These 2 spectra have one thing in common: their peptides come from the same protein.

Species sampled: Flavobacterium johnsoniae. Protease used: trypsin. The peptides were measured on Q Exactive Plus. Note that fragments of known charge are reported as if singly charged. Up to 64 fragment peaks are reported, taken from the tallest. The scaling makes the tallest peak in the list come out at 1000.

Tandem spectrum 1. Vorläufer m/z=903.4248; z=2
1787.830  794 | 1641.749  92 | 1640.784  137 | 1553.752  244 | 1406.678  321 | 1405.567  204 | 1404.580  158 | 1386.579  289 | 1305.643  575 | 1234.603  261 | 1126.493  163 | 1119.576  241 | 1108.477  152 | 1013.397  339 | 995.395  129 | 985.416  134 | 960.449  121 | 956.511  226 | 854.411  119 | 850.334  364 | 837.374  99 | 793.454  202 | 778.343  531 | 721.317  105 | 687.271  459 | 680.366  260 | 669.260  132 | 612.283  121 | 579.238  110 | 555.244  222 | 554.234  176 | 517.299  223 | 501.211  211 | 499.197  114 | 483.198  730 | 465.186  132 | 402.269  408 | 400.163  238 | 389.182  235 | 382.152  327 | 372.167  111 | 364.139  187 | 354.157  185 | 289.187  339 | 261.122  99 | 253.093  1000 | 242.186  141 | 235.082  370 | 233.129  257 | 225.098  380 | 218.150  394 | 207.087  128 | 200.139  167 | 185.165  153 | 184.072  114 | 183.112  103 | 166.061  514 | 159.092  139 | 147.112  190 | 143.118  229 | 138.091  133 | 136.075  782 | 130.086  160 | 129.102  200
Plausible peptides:
  (fo)-HSFTADYYLYDIAAK (0.90)
Fragment assignments:
129.102,y1-H2O
130.086,y1-NH3
136.075,imm Y
147.112,y1
166.061,b1
200.139,y2-H2O
218.150,y2
225.098,a2
235.082,b2-H2O
253.093,b2
289.187,y3
372.167,a3
382.152,b3-H2O
400.163,b3
402.269,y4
483.198,b4-H2O
501.211,b4
517.299,y5
554.234,b5-H2O
555.244,internal DYYL
669.260,b6-H2O
680.366,y6
687.271,b6
793.454,y7
850.334,b7
956.511,y8
995.395,b8-H2O
1013.397,b8
1108.477,b9-H2O
1119.576,y9
1126.493,b9
1234.603,y10
1305.643,y11
1386.579,b11-H2O
1404.580,b11
1406.678,y12
1553.752,y13
1640.784,y14
1641.749,b14-H2O

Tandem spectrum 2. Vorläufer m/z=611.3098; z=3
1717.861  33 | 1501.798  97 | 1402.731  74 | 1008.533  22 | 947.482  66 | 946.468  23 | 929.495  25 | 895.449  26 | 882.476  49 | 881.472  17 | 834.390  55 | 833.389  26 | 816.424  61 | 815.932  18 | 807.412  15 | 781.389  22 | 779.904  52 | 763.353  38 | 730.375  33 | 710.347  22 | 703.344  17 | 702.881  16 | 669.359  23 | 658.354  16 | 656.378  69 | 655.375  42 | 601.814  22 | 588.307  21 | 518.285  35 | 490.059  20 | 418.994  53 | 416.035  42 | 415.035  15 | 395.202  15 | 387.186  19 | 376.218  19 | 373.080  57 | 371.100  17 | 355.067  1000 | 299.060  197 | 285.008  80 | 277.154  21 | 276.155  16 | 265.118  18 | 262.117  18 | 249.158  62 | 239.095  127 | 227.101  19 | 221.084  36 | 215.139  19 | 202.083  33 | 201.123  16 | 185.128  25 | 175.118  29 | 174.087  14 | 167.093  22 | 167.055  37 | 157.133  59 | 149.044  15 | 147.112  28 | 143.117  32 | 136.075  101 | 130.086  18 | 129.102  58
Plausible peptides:
  NSEVSLH(cam)IYDVAAGTAK (0.90)
Fragment assignments:
129.102,y1-H2O
130.086,y1-NH3
136.075,imm Y
147.112,y1
174.087,a2
201.123,y2-NH3
202.083,b2
376.218,y4
518.285,y6
601.814,y11^2+
658.354,y12^2+
807.412,y15-NH3^2+
815.932,y15^2+
834.390,b16-H2O^2+
895.449,y9
1008.533,y10
1402.731,y13
1501.798,y14
1717.861,y16

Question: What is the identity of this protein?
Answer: Dipeptidyl-peptidase-4 (SAMN05444388_101522, A0A1M5GQZ5).

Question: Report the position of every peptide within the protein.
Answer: HSFTADYYLYDIAAK (115-129), NSEVSLHIYDVAAGTAK (247-263).

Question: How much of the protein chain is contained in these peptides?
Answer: 32 of the 723 residues, or 4%.